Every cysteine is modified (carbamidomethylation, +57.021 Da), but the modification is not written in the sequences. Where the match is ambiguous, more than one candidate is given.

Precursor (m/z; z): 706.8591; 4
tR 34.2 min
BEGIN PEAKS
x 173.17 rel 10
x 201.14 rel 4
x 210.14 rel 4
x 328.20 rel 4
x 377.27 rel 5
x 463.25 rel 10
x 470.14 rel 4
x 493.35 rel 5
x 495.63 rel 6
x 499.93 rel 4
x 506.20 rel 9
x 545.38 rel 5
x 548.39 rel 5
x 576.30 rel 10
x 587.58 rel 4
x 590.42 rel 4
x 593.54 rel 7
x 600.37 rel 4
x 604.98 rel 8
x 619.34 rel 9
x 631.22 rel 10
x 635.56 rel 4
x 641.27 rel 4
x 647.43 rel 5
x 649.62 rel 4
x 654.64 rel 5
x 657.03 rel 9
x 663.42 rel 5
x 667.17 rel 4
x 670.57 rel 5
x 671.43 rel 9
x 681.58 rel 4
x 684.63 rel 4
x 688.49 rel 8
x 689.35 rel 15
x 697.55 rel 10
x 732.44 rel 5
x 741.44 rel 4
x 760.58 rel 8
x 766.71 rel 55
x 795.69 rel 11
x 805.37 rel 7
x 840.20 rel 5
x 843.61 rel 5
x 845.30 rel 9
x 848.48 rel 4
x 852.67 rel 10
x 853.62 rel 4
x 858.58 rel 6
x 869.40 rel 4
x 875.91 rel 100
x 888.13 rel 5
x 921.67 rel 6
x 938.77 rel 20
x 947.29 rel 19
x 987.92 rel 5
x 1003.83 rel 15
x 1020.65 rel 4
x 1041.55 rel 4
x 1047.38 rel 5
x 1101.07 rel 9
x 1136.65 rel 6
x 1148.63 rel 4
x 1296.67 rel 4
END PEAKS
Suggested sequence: TVPDDPPKVTAIAGDRDASADLLEAMR - 99%
Theoretical neutral mass: 2823.4073 Da; Precursor error: +0.0 ppm
Fragment assignments:
BEGIN PEAKS
x 173.17 rel 10 ann a(2)
x 201.14 rel 4 ann b(2)
x 210.14 rel 4 ann unknown
x 328.20 rel 4 ann unknown
x 377.27 rel 5 ann y(3)
x 463.25 rel 10 ann unknown
x 470.14 rel 4 ann unknown
x 493.35 rel 5 ann unknown
x 495.63 rel 6 ann unknown
x 499.93 rel 4 ann unknown
x 506.20 rel 9 ann y(4)
x 545.38 rel 5 ann unknown
x 548.39 rel 5 ann unknown
x 576.30 rel 10 ann unknown
x 587.58 rel 4 ann unknown
x 590.42 rel 4 ann unknown
x 593.54 rel 7 ann unknown
x 600.37 rel 4 ann unknown
x 604.98 rel 8 ann unknown
x 619.34 rel 9 ann y(5)
x 631.22 rel 10 ann unknown
x 635.56 rel 4 ann unknown
x 641.27 rel 4 ann unknown
x 647.43 rel 5 ann unknown
x 649.62 rel 4 ann unknown
x 654.64 rel 5 ann unknown
x 657.03 rel 9 ann unknown
x 663.42 rel 5 ann unknown
x 667.17 rel 4 ann unknown
x 670.57 rel 5 ann unknown
x 671.43 rel 9 ann unknown
x 681.58 rel 4 ann unknown
x 684.63 rel 4 ann unknown
x 688.49 rel 8 ann unknown
x 689.35 rel 15 ann unknown
x 697.55 rel 10 ann unknown
x 732.44 rel 5 ann y(6)
x 741.44 rel 4 ann unknown
x 760.58 rel 8 ann unknown
x 766.71 rel 55 ann y(22)^3
x 795.69 rel 11 ann y(15)^2
x 805.37 rel 7 ann unknown
x 840.20 rel 5 ann unknown
x 843.61 rel 5 ann unknown
x 845.30 rel 9 ann unknown
x 848.48 rel 4 ann unknown
x 852.67 rel 10 ann y(16)^2
x 853.62 rel 4 ann unknown
x 858.58 rel 6 ann unknown
x 869.40 rel 4 ann unknown
x 875.91 rel 100 ann y(25)^3
x 888.13 rel 5 ann y(17)^2
x 921.67 rel 6 ann unknown
x 938.77 rel 20 ann y(18)^2
x 947.29 rel 19 ann unknown
x 987.92 rel 5 ann y(19)^2
x 1003.83 rel 15 ann unknown
x 1020.65 rel 4 ann unknown
x 1041.55 rel 4 ann unknown
x 1047.38 rel 5 ann unknown
x 1101.07 rel 9 ann y(21)^2
x 1136.65 rel 6 ann unknown
x 1148.63 rel 4 ann unknown
x 1296.67 rel 4 ann unknown
END PEAKS

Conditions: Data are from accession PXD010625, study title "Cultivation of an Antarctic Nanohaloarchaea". The study cultivates the Antarctic nanohaloarchaeon Candidatus Nanohaloarchaeum antarcticus and shows it depends on the haloarchaeal host Halorubrum lacusprofundi. Proteomics of an enrichment co-culture rich in the nanohaloarchaeon assessed its metabolic pathways and the very large SPEARE protein. Protein from one culture was separated by gel electrophoresis into molecular-weight slices, and each slice was analysed. The proteins underwent trypsin digestion. Measurements were performed with Orbitrap Fusion Lumos as the instrument. Fragment masses are of low resolution, good to about 0.5 m/z.